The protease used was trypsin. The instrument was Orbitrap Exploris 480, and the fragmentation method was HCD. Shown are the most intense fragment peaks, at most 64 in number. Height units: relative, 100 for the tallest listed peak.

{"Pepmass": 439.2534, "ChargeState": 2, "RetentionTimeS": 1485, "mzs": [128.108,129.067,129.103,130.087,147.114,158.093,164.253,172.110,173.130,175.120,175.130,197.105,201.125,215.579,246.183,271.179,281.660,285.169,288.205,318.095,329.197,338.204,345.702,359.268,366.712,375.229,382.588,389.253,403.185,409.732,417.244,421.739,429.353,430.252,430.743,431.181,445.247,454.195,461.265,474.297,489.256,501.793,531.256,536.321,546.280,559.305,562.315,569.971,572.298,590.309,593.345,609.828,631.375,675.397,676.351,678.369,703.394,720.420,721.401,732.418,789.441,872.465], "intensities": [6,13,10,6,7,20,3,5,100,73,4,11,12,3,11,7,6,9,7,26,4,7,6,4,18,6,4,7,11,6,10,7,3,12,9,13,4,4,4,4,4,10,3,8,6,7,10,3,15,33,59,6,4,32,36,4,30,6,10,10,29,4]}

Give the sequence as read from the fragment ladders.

The precursor ion (m/z 439.2534, charge 2+) has a neutral mass of 876.492 Da.

Starting from water plus a proton (19.018), the y series reads from the C-terminus:
y1 175.120: +156.102 = R
y2 288.205: +113.085 = L/I
y3 389.253: +101.048 = T
y4 536.321: +147.068 = F
y5 593.345: +57.024 = G
Interval from the last y ion to the full peptide (MH+): 284.15 = a gap, perhaps Q + R

For the b series, read from the N-terminus and start from a proton (1.007):
b? 129.067: +128.060 = a gap, perhaps Q, or A + G
b? 285.169: +156.102 = R
b? 489.256: +204.087 = a gap, perhaps F + G
b? 590.309: +101.053 = T
b? 703.394: +113.085 = L/I
Remainder from the last b ion to MH+ minus water: 156.09 = R

Result: [128.060 Da]RGFTLR, incomplete where a mass is shown. Each L may be isoleucine.

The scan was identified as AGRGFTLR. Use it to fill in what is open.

Gap 128.060 -> AG (128.059)
Total: 876.493 Da calculated, 876.492 Da from the precursor.

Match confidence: 99%
Assigned peaks: b2 at 129.067; y1-17 at 158.093; y1 at 175.120; y2-17 at 271.179; b3 at 285.169; y2 at 288.205; y6-17^2 at 366.712; y6^2 at 375.229; y3 at 389.253; p-18^2 at 430.252; p-17^2 at 430.743; a5 at 461.265; b5 at 489.256; y4 at 536.321; a6 at 562.315; b6-18 at 572.298; b6 at 590.309; y5 at 593.345; a7 at 675.397; b7 at 703.394; y6-17 at 732.418; y7-17 at 789.441